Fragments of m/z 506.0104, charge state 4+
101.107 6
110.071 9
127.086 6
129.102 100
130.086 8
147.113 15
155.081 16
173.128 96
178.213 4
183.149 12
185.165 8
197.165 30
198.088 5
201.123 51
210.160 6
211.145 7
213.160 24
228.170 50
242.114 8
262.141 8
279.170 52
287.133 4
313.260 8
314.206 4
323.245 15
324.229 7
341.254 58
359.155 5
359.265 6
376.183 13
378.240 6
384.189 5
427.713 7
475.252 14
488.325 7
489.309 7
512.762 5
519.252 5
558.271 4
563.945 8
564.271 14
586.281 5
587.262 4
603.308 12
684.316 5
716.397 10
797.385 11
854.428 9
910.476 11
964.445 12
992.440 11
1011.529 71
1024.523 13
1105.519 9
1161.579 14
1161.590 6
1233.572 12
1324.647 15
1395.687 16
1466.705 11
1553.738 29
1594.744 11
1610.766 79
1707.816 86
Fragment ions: 101.107 -> imm(K), 110.071 -> imm(H), 127.086 -> int. PG-CO, 129.102 -> y1-H2O+, 130.086 -> y1-NH3+, 147.113 -> y1+, 155.081 -> int. PG, 173.128 -> a2+, 183.149 -> int. IP-CO, 201.123 -> b2+, 211.145 -> int. IP, 242.114 -> int. PGS, 262.141 -> y2+, 287.133 -> int. GSAA, 314.206 -> b3+, 324.229 -> int. IIP, 359.155 -> y3-NH3+, 376.183 -> y3+, 384.189 -> int. PGSAA, 427.713 -> y16++++, 475.252 -> y4+, 512.762 -> y9++, 586.281 -> y5-NH3+, 603.308 -> y5+, 716.397 -> y6+, 797.385 -> y15-NH3++, 910.476 -> y8+, 1024.523 -> y9+, 1161.579 -> y10+, 1324.647 -> y11+, 1395.687 -> y12+, 1466.705 -> y13+, 1553.738 -> y14+, 1610.766 -> y15+, 1707.816 -> y16+
Proposed peptides:
1. SIIPGSAAYHNGHIQVNDK 99%
Formula: C88H137N27O28 | Theoretical neutral mass: 2020.0126 Da | Error: -0.1 ppm | Intensity explained: 61% | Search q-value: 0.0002 | Neutral mass: 2020.012 Da

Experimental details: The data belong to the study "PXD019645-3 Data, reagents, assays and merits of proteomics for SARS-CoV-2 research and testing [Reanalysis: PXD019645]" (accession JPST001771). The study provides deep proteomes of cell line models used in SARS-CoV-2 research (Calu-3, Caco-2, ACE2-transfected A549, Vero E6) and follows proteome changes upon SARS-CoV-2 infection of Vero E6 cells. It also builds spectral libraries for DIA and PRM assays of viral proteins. Sample details: material: cells. Proteins were digested with trypsin. Spectra from Orbitrap Fusion Lumos.